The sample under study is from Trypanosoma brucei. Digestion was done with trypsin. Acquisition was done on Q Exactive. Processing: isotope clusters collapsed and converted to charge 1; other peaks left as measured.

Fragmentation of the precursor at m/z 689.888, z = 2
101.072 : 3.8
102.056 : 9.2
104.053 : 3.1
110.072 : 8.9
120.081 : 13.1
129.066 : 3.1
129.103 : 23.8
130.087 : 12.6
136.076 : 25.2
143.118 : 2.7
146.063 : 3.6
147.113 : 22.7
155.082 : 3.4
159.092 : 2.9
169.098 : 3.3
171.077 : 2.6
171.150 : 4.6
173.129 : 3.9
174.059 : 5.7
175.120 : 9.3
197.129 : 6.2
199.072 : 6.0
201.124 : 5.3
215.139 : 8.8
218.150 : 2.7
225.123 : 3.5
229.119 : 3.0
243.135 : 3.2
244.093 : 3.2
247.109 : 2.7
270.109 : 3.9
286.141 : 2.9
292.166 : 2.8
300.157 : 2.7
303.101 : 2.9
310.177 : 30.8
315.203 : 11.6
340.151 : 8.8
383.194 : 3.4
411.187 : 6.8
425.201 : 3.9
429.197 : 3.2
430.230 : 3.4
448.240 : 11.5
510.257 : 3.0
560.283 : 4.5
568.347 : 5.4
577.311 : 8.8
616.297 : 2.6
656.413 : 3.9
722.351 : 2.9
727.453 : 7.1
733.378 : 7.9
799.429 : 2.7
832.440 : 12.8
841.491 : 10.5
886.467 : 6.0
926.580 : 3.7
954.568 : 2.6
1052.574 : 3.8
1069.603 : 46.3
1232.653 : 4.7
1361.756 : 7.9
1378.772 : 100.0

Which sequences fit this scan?
RLVSSLANLDYK [confident, 99%]

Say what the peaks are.
147.113 -> y1; 310.177 -> y2; 425.201 -> y3; 656.413 -> b6; 727.453 -> b7; 841.491 -> b8; 954.568 -> b9; 1069.603 -> b10; 1232.653 -> b11; 129.103 -> y1-18; 130.087 -> y1-17; 292.166 -> y2-18; 1052.574 -> b10-17; 926.580 -> a9; 1378.772 -> precursor; 136.076 -> imm. Y

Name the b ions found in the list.
b6, b7, b8, b9, b10 and b11.

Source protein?
Prefoldin subunit 3 (Tb07.8P12.860, Q57TZ7), residues 55 to 66.

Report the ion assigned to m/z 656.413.
You are looking at b6 at m/z 656.413, which corresponds to the first 6 residues (RLVSSL), charge 1+.

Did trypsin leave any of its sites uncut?
Uncut after R1; total 1.